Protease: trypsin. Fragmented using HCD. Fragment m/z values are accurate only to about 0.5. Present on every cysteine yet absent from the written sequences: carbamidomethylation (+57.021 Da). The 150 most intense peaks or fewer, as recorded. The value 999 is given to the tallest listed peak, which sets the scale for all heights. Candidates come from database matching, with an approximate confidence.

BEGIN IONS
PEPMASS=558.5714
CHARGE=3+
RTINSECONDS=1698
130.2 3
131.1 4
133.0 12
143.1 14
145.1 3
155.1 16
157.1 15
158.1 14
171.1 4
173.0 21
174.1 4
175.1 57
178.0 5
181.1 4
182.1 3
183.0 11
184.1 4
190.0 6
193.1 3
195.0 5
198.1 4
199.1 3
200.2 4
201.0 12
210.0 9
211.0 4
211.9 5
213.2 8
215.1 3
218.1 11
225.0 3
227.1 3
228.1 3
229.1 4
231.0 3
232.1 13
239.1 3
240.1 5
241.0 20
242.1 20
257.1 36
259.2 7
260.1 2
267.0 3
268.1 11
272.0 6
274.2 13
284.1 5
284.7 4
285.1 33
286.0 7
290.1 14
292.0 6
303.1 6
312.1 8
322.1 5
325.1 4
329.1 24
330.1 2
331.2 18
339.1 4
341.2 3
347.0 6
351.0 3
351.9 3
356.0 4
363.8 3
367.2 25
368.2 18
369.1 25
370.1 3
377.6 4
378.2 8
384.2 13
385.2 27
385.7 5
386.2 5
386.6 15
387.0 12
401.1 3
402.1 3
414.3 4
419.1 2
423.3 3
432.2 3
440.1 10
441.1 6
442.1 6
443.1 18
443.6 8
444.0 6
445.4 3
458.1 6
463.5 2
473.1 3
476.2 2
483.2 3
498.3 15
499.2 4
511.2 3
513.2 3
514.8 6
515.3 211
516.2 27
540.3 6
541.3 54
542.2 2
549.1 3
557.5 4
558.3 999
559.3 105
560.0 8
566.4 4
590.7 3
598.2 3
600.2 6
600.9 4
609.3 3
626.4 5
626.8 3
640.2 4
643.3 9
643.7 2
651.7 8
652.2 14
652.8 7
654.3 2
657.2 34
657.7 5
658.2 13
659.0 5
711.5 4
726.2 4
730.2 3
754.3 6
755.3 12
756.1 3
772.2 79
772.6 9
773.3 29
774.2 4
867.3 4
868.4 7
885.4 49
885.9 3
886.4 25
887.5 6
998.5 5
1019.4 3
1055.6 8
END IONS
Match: EAEECGILDGCAHGR
Match confidence: near certain
Calculated mass: 1672.6934 Da; Mass error: -0.6 ppm; Share of listed intensity explained: 13%; Bonds covered: 9 of 14; Neutral mass: 1672.692 Da; Peptide ends: one end was not made by the enzyme
Peak assignments: y1 at 175.1 | y2 at 232.1 | y3 at 369.1 | y5 at 600.2 | y6 at 657.2 | y6++ at 329.1 | y7 at 772.2 | y8 at 885.4 | y9 at 998.5 | b2 at 201.0 | b2-H2O at 183.0 | b3-H2O at 312.1 | a2 at 173.0 | y3 isotope at 370.1